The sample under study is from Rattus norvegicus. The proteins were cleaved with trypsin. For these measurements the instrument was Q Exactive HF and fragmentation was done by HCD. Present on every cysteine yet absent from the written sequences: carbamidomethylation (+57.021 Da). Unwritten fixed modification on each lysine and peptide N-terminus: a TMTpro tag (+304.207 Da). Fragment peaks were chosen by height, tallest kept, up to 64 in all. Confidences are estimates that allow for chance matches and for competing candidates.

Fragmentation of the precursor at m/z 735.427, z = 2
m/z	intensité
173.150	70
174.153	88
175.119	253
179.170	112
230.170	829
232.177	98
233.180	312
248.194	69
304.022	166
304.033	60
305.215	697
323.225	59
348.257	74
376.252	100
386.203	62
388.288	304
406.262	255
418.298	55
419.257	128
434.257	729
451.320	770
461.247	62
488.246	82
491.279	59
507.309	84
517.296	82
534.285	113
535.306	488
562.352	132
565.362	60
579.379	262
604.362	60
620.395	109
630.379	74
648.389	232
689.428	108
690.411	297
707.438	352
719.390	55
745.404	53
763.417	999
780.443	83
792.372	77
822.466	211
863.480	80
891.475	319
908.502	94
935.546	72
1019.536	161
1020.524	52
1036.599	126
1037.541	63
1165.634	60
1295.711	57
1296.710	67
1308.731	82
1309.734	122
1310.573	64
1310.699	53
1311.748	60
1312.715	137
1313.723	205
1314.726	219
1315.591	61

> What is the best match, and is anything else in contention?
#1 ETLDQQK, very high

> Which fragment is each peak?
m/z 451.32: y1 +K
m/z 579.38: y2 +Q
m/z 707.44: y3 +Q
m/z 822.47: y4 +D
m/z 935.55: y5 +L
m/z 1036.60: y6 +T
m/z 434.26: b1 +E
m/z 535.31: b2 +T
m/z 648.39: b3 +L
m/z 763.42: b4 +D
m/z 891.48: b5 +Q
m/z 1019.54: b6 +Q
m/z 562.35: y2-NH3
m/z 689.43: y3-H2O
m/z 690.41: y3-NH3
m/z 517.30: b2-H2O
m/z 630.38: b3-H2O
m/z 745.40: b4-H2O
m/z 406.26: a1
m/z 507.31: a2
m/z 620.40: a3
m/z 863.48: a5
m/z 305.22: intact tag

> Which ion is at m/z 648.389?
The peak at m/z 648.389 comes from b3, that is, the first 3 residues (ETL), charge 1+.

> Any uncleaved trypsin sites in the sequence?
Zero.

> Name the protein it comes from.
Coatomer subunit alpha (Copa, G3V6T1), residues 1079 to 1085.